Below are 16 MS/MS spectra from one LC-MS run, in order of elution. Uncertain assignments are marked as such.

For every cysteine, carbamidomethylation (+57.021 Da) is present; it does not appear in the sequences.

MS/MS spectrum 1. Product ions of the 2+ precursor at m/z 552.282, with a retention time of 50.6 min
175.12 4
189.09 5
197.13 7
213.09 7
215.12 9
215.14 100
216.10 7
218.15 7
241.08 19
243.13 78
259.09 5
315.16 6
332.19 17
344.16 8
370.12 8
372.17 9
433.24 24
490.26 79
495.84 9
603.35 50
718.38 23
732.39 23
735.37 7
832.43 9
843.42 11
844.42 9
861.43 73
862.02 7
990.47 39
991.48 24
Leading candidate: no peptide assigned
Precursor neutral mass: 1102.549 Da

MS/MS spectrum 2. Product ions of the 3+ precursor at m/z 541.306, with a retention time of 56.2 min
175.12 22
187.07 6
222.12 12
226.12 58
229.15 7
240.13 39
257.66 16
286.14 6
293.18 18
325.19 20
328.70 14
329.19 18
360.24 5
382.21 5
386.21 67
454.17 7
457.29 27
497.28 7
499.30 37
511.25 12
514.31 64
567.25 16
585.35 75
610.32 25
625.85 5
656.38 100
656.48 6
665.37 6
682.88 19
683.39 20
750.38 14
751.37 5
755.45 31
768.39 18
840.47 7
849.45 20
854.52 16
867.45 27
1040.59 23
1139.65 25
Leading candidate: E[+14.0157]K[+14.0157]PQVGEAVAAGPGKR - very low, 15%; alternatively E[+14.0157]KPQVGE[+14.0157]VAAAGPGKR - very low, 15%; alternatively something unlisted - moderate, 70%
Precursor neutral mass: 1620.896 Da
Peak assignments for the leading candidate: y1+ at 175.12, y3+ at 360.24, y4+ at 457.29, y4++ at 229.15, y5+ at 514.31, y5++ at 257.66, y6+ at 585.35, y6++ at 293.18, y7+ at 656.38, y7++ at 328.70, y8+ at 755.45, b8+ at 867.45, y5-NH3+ at 497.28, b6-H2O++ at 325.19, b8-H2O+ at 849.45, internal GE at 187.07, internal PQ at 226.12, internal VGE at 286.14, internal PQVG at 382.21, internal PQVGE at 511.25

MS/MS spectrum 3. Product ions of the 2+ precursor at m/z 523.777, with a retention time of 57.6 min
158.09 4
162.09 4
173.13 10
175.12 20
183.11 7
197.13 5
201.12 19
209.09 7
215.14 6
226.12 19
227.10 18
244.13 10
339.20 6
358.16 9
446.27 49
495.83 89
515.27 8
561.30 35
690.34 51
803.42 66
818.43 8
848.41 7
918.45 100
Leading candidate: KDLED[+14.0157]LGSR - low, 60%; alternatively KDLEDLGSR[+14.0157] - very low, 15%; alternatively something unlisted - very low, 25%
Too few site-determining ions to place the modification firmly.
Precursor neutral mass: 1045.539 Da
Peak assignments for the leading candidate: y1+ at 175.12, y5+ at 561.30, y6+ at 690.34, y7+ at 803.42, y8+ at 918.45, b2+ at 244.13, y1-NH3+ at 158.09, b2-H2O+ at 226.12, b2-NH3+ at 227.10, b3-H2O+ at 339.20, p-NH3++ at 515.27, internal DLE at 358.16

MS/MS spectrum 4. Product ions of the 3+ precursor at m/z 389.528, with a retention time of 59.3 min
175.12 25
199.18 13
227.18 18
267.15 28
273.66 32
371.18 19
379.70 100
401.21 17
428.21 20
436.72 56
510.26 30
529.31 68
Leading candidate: FFNPDNSR[+14.0157]R - moderate, 70%; alternatively FFNPD[+14.0157]NSRR - very low, 15%; alternatively something unlisted - very low, 15%
Too few site-determining ions to place the modification firmly.
Precursor neutral mass: 1165.562 Da
Peak assignments for the leading candidate: y1+ at 175.12, y4++ at 273.66, y6++ at 379.70, y7++ at 436.72, y8++ at 510.26, y6-NH3++ at 371.18, y7-NH3++ at 428.21, a2+ at 267.15

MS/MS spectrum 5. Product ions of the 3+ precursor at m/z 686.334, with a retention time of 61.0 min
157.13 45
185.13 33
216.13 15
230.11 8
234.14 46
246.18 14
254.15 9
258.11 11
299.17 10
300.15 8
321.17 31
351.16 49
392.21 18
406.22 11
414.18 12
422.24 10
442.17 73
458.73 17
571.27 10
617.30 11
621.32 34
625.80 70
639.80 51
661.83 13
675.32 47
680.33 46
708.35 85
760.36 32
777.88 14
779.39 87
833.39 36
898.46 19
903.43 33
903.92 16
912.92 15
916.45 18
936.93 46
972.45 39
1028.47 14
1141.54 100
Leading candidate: none found
Precursor neutral mass: 2055.980 Da

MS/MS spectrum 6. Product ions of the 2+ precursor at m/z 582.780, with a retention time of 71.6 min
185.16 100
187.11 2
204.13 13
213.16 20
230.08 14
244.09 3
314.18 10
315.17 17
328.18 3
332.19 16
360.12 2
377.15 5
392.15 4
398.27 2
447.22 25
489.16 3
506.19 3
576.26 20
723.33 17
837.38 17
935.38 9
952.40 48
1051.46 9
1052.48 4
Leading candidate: LVDNFEDQGK - very high, 99%
Modifications: none
Molecular formula: C50H77N13O19
Backbone bonds with an ion: 8 of 9
Precursor neutral mass: 1163.545 Da
Specificity: one end was not made by the enzyme
Residues whose order the peaks leave open: G9-K10
Peak assignments: y2+ at 204.13, y3+ at 332.19, y4+ at 447.22, y5+ at 576.26, y6+ at 723.33, y7+ at 837.38, y8+ at 952.40, y9+ at 1051.46, b2+ at 213.16, b3+ at 328.18, y2-NH3+ at 187.11, y3-H2O+ at 314.18, y3-NH3+ at 315.17, y8-NH3+ at 935.38, a2+ at 185.16, internal DN at 230.08, internal DQ at 244.09, internal DNF at 377.15, internal FED at 392.15, internal DNFE at 506.19

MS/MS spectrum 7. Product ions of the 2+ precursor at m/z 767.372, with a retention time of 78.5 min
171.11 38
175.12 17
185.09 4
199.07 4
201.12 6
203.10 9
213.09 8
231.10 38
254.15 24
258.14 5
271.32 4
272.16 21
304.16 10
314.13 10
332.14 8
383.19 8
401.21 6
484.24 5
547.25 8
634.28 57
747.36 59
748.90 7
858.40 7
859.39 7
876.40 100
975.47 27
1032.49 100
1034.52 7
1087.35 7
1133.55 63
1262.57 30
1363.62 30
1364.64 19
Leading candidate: unassigned
Precursor neutral mass: 1532.729 Da

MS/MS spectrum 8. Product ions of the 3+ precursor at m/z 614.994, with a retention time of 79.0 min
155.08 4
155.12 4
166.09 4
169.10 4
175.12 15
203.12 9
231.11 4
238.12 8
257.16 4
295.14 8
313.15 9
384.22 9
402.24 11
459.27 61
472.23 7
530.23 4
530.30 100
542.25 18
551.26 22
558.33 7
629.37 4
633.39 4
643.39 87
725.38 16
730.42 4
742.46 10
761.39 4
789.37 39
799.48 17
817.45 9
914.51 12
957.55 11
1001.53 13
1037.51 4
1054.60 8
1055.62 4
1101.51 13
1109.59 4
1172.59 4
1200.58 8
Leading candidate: VMM[+15.9949]RPASPGTGVIAGGAVR - moderate, 70%; alternatively VMM[+31.9898]RPAAPGTGVIAGGAVR - very low, 20%; alternatively something unlisted - very low, 10%
Different peptides fit this precursor.
Precursor neutral mass: 1841.960 Da
Peak assignments for the leading candidate: y1+ at 175.12, y4+ at 402.24, y5+ at 459.27, y6+ at 530.30, y7+ at 643.39, y8+ at 742.46, y9+ at 799.48, y11+ at 957.55, y12+ at 1054.60, b2+ at 231.11, b7+ at 789.37, b9++ at 472.23, b11+ at 1101.51, b11++ at 551.26, b12+ at 1200.58, y2-NH3+ at 257.16, b7-CH4SO+ at 725.38, b11-CH4SO+ at 1037.51, b11-H2O++ at 542.25, a2+ at 203.12, a12+ at 1172.59, internal PG at 155.08, internal PA at 169.10, internal ASPG at 313.15

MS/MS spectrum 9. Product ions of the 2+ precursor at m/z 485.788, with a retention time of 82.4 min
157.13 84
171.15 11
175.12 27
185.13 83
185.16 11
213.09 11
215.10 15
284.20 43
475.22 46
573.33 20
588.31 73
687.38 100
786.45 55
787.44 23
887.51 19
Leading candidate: AIVVIGNER - moderate, 80%; alternatively AIVIVGNER - very low, 15%
Different peptides fit this precursor.
Precursor neutral mass: 969.561 Da
Peak assignments for the leading candidate: y1+ at 175.12, y4+ at 475.22, y5+ at 588.31, y6+ at 687.38, y7+ at 786.45, b2+ at 185.13, b3+ at 284.20, a2+ at 157.13

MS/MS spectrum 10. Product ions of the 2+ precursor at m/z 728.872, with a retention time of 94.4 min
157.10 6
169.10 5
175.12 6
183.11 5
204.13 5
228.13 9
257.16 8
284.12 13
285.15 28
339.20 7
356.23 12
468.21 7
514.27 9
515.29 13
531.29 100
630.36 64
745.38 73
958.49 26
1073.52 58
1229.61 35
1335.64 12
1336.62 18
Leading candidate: AGVGVDNVDVP[+15.9949]AATR - moderate, 70%; alternatively something unlisted - very low, 30%
Precursor neutral mass: 1455.729 Da
Peak assignments: y1+ at 175.12, y5+ at 531.29, y6+ at 630.36, y7+ at 745.38, y9+ at 958.49, y10+ at 1073.52, y12+ at 1229.61, b3+ at 228.13, b4+ at 285.15, a4+ at 257.16, internal GV at 157.10

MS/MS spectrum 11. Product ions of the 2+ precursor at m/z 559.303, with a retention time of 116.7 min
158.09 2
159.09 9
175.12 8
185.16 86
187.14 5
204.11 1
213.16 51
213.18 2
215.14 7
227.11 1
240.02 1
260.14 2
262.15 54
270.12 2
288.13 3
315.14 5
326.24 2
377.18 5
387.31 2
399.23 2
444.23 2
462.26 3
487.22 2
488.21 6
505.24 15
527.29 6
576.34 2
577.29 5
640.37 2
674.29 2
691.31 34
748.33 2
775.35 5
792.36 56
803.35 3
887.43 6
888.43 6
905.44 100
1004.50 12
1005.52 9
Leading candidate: LVIVE[+14.0157]SCQR - moderate, 80%; alternatively something unlisted - very low, 20%
Precursor neutral mass: 1116.591 Da
Peak assignments: y1+ at 175.12, y6+ at 792.36, y7+ at 905.44, y8+ at 1004.50, b2+ at 213.16, b3+ at 326.24, y1-NH3+ at 158.09, y6-NH3+ at 775.35, y7-H2O+ at 887.43, y7-NH3+ at 888.43, y7-H2O++ at 444.23, a2+ at 185.16

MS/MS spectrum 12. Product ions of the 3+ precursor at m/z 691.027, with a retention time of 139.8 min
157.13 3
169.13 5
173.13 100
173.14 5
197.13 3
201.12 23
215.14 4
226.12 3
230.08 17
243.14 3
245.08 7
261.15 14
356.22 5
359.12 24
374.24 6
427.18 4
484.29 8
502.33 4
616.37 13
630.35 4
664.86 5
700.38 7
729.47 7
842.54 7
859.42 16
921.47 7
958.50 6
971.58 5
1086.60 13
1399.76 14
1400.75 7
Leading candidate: SLNDEIANQDE[+14.0157]VINKLNK - low, 60%; alternatively SLNDEIANQD[+14.0157]EVINKLNK - very low, 5%; alternatively something unlisted - very low, 35%
Too few site-determining ions to place the modification firmly.
Precursor neutral mass: 2070.059 Da
Peak assignments for the leading candidate: y2+ at 261.15, y3+ at 374.24, y4+ at 502.33, y5+ at 616.37, y8+ at 971.58, y9+ at 1086.60, y11++ at 664.86, y12++ at 700.38, b2+ at 201.12, y3-H2O+ at 356.22, a2+ at 173.13, internal ND at 230.08, internal DE at 245.08, internal NDE at 359.12

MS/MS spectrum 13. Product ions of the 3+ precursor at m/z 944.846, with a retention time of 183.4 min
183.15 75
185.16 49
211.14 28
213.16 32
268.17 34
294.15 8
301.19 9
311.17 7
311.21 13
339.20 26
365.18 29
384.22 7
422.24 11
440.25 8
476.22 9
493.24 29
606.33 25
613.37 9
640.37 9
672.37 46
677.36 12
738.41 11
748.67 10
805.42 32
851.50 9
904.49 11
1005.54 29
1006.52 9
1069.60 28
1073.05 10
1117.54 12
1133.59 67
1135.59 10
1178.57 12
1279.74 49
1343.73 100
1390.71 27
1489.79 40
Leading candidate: VLN[+0.9840]GLKETYNSLGVPIGATVQAIQAM[+15.9949]K - low, 55%; alternatively VLNGLKETYN[+0.9840]SLGVPIGATVQAIQAM[+15.9949]K - very low, 30%; alternatively something unlisted - very low, 15%
Too few site-determining ions to place the modification firmly.
Precursor neutral mass: 2831.516 Da
Peak assignments for the leading candidate: y2+ at 294.15, y3+ at 365.18, y4+ at 493.24, y5+ at 606.33, y6+ at 677.36, y7+ at 805.42, y8+ at 904.49, y9+ at 1005.54, y13+ at 1343.73, y13++ at 672.37, b2+ at 213.16, b10+ at 1133.59, b13+ at 1390.71, b14+ at 1489.79, y3-CH4SO+ at 301.19, y4-NH3+ at 476.22, y6-CH4SO+ at 613.37, y11-CH4SO+ at 1069.60, y13-CH4SO+ at 1279.74, b7-NH3+ at 738.41, a2+ at 185.16, internal PI-CO at 183.15, internal PI at 211.14, internal PIG at 268.17, internal PIGA at 339.20, internal PIGAT at 440.25

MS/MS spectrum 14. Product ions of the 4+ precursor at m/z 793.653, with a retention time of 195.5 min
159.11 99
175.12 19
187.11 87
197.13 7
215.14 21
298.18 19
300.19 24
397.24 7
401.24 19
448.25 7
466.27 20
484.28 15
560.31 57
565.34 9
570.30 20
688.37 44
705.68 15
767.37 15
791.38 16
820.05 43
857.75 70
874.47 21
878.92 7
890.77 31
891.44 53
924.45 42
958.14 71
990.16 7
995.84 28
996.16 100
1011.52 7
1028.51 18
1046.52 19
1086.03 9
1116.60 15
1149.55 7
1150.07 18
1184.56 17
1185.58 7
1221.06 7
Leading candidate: SVITTVVTAADAAGRFPSSSDLESVQGSIQR with a sodium ion in place of a proton (+21.982 Da) (unlocalised) - low, 40%; alternatively something unlisted - low, 60%
Precursor neutral mass: 3170.583 Da
Peak assignments: y1+ at 175.12, y5+ at 560.31, y6+ at 688.37, y8+ at 874.47, y10+ at 1116.60, y20++ at 1046.52, y22+++ at 767.37, y25+++ at 857.75, y26+++ at 890.77, y27+++ at 924.45, y28+++ at 958.14, y29+++ at 995.84, b2+ at 187.11, b3+ at 300.19, b4+ at 401.24, b21++ at 1028.51, b23++ at 1149.55, b5-H2O+ at 484.28, b24-NH3++ at 1184.56, a2+ at 159.11, internal IT-H2O at 197.13, internal IT at 215.14

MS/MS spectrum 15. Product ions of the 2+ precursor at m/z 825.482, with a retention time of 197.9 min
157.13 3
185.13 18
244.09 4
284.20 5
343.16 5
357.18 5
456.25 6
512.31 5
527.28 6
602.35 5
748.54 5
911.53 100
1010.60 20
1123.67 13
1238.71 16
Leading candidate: ALVQDLVPVLEQVAR - high, 90%
Modifications: none
Molecular formula: C74H128N20O22
Backbone bonds with an ion: 6 of 14
Precursor neutral mass: 1648.949 Da
Specificity: one end was not made by the enzyme
Residues whose order the peaks leave open: A1-L2, P8-R15
Peak assignments: y8+ at 911.53, y9+ at 1010.60, y10+ at 1123.67, y11+ at 1238.71, b2+ at 185.13, b3+ at 284.20, b5+ at 527.28, a2+ at 157.13, internal QD at 244.09, internal VQD at 343.16, internal QDL at 357.18, internal LVQD at 456.25

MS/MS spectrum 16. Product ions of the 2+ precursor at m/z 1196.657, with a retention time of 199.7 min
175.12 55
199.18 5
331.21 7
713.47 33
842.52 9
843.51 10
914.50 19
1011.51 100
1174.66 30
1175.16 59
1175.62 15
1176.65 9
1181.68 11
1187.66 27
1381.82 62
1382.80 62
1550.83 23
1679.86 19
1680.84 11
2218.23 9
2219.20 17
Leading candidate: LVTYGIVAGDVTPIEEIGLVGVR with a sodium ion in place of a proton (+21.982 Da) (unlocalised) - low, 40%; alternatively something unlisted - low, 60%
Precursor neutral mass: 2391.299 Da
Peak assignments: y1+ at 175.12, y3+ at 331.21, y7+ at 713.47, y8+ at 842.52, y11+ at 1181.68, y13+ at 1381.82, b10+ at 1011.51, b15+ at 1550.83, b16+ at 1679.86, b22+ at 2218.23, p-H2O++ at 1187.66, y8+ isotope at 843.51

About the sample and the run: Conditions of this sample: organism: Trichodesmium; material: colonies of mixed morphology; setting: open ocean surface, subtropical Atlantic; extract: SDS protein extract, tryptic digest. Digested with trypsin. Instrument = Q Exactive HF.